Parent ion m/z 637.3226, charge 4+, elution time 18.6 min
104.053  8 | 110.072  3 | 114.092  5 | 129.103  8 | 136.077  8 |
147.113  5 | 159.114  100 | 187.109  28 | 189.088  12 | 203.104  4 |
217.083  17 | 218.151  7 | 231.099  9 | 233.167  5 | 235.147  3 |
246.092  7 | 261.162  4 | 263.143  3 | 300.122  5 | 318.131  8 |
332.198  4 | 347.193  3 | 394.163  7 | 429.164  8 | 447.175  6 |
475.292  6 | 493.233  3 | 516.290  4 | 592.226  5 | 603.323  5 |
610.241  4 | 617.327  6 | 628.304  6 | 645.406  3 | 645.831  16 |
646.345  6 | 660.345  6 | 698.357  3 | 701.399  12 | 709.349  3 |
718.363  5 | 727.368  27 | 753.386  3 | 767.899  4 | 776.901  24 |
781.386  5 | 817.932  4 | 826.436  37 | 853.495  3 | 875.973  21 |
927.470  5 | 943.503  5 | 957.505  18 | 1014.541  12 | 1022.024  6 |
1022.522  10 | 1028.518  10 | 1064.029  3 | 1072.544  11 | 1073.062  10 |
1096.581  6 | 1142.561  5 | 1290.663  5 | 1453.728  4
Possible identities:
  SVSETEYVVVYGHNEAHAVKEAK (prob. 0.99)
Mods: none
Chemical formula: C112H172N30O38
Monoisotopic mass: 2545.2449 Da
Mass error: +6.4 ppm
Intensity explained: 74%
Backbone bonds with an ion: 16 of 22
Precursor neutral mass: 2545.261 Da
Stretches of unproven order: S1-V2, S3-E4, N14-E15, A16-V19
Assigned peaks:
147.113 → y1
218.151 → y2
347.193 → y3
475.292 → y4
853.495 → y8
1096.581 → y10
617.327 → y11^2
1290.663 → y12
645.831 → y12^2
1453.728 → y13
727.368 → y13^2
776.901 → y14^2
826.436 → y15^2
875.973 → y16^2
957.505 → y17^2
1022.024 → y18^2
1072.544 → y19^2
187.109 → b2
129.103 → y1-H2O
718.363 → y13-H2O^2
767.899 → y14-H2O^2
1064.029 → y19-NH3^2
159.114 → a2
189.088 → int(SE-CO)
203.104 → int(ET-CO)
217.083 → int(SE)
231.099 → int(ET)
235.147 → int(YV-CO)
263.143 → int(YV)
300.122 → int(SET-H2O)
318.131 → int(SET)
394.163 → int(TEY)
447.175 → int(SETE)
493.233 → int(TEYV)
110.072 → H immonium
136.077 → Y immonium
1022.522 → y18^2 iso1

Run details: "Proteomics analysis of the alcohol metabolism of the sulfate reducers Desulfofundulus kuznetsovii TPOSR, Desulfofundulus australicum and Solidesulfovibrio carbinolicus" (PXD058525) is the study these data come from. Sample conditions: material: cells; genotype: wild type; treatment: electron donor: ethanol; dose: 20 mM; medium: sulfate basal medium with cobalt and vitamin B12; time: mid-exponential phase. Enzyme: trypsin. Acquired on Orbitrap Exploris 480 with HCD.